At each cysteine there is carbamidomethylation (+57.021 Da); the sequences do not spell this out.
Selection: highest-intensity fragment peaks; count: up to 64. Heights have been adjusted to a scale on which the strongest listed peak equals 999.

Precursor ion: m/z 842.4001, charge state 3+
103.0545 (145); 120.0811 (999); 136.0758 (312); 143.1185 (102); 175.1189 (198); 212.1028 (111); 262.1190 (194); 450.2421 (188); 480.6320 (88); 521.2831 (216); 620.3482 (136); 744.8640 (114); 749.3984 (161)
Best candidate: FGGLTASAFYSFNNNGQEVAGAFR
Chance of being right: 90%
PTMs: none | Chemical formula: C114H161N31O35 | Species: Cupriavidus necator | Stretches of unproven order: F1-G3, L4-Q17, G21-F23
Labelled peaks: 120.0811 = imm. F, 136.0758 = imm. Y, 175.1189 = y1, 262.1190 = b3, 450.2421 = y4, 521.2831 = y5, 620.3482 = y6, 749.3984 = y7

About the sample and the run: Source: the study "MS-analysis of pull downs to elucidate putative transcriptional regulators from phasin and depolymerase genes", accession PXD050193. The sample comes from Cupriavidus necator H16. Sample conditions: strain: Re2058/pCB113 (derived from H16); material: promoter pull-down eluate from crude protein extract; medium: mineral salts medium with canola oil and urea; treatment: promoter DNA pull-down. Protease for the digest: trypsin. Instrument of acquisition: Q Exactive HF. Processing: isotope clusters collapsed and converted to charge 1; other peaks left as measured.